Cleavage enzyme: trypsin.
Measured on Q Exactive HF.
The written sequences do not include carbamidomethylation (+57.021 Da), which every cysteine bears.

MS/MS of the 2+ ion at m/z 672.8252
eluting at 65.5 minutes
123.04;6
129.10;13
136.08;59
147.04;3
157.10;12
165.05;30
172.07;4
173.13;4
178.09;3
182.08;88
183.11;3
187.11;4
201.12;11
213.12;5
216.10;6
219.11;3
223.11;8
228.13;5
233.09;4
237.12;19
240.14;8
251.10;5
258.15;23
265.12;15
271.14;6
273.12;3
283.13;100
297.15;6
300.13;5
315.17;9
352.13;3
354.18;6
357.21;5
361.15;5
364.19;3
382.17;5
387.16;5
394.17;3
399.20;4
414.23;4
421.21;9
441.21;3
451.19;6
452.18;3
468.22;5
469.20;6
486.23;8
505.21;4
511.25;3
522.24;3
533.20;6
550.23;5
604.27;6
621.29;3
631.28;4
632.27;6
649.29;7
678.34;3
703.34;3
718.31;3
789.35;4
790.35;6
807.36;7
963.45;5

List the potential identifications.
YSQGNVSAVGVTY
How sure: 99%

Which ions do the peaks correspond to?
VG-CO internal 129.10 | imm(Y) 136.08 | VG internal 157.10 | GN internal 172.07 | VT-CO internal 173.13 | y1 182.08 | VT-H2O internal 183.11 | VS internal 187.11 | VT internal 201.12 | SQ internal 216.10 | a2 223.11 | AVG internal 228.13 | b2-H2O 233.09 | VSA-H2O internal 240.14 | b2 251.10 | VSA internal 258.15 | y2-H2O 265.12 | GNV internal 271.14 | SQG internal 273.12 | y2 283.13 | QGN internal 300.13 | SAVG internal 315.17 | VSAV internal 357.21 | b3-H2O 361.15 | y3-H2O 364.19 | SQGN internal 387.16 | QGNV internal 399.20 | y4-H2O 421.21 | b5-NH3 533.20 | b5 550.23 | b6-H2O 631.28 | b6-NH3 632.27 | b6 649.29 | y7-H2O 678.34 | b7-H2O 718.31 | b8-H2O 789.35 | b8 807.36 | b10 963.45

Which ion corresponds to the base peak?
Assignment for m/z 283.13: y2, i.e. the last 2 residues (TY), charge 1+.

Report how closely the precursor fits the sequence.
theoretical_mz=672.8251; error=+0.1 ppm.

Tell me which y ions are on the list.
y1 and y2.